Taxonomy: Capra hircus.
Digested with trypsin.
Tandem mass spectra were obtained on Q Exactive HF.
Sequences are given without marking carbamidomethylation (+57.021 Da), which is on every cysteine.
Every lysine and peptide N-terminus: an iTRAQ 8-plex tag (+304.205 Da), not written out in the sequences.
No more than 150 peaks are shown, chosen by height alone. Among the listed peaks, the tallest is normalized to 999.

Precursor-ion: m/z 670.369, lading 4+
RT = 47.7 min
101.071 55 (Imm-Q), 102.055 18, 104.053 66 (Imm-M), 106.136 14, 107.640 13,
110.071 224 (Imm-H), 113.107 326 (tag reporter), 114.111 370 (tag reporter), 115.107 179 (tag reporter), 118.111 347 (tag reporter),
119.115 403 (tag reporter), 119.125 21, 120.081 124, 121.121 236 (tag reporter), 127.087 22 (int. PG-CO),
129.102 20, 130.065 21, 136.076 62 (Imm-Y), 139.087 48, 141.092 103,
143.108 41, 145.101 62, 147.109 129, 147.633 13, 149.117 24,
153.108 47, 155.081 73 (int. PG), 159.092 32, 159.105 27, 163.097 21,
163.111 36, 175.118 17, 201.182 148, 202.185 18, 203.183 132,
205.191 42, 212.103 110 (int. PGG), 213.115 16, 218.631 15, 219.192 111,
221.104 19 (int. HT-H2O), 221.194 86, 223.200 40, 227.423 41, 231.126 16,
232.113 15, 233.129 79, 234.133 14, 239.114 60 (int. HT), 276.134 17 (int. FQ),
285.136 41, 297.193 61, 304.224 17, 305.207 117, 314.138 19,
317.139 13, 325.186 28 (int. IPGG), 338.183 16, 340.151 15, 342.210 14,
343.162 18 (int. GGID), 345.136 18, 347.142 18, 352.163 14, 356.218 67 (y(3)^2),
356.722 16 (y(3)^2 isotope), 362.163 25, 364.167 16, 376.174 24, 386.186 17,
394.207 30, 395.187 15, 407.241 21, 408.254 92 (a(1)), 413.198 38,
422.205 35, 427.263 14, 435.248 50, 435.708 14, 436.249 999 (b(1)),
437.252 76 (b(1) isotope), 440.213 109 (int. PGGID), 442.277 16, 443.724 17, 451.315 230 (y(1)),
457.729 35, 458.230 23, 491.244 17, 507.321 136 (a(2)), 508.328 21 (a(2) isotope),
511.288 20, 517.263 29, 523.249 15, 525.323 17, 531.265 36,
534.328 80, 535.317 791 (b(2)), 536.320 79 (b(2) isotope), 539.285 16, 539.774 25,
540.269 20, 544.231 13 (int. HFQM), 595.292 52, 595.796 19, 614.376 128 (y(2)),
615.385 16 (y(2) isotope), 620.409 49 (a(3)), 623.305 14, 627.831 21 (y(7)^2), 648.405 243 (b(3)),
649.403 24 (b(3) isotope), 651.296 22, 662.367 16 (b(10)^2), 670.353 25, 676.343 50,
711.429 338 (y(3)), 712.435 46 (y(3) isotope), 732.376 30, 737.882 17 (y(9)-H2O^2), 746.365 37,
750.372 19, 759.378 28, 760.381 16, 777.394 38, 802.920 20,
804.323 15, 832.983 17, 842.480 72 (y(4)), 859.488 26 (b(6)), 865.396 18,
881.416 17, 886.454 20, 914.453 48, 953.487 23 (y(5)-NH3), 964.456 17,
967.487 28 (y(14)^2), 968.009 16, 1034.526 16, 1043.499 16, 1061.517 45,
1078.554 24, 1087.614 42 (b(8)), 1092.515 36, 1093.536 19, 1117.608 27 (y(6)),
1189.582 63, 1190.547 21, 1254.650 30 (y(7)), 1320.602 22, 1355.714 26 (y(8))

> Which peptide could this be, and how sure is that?
MVIPGGIDVHTHFQMPYK (fairly high, 90%)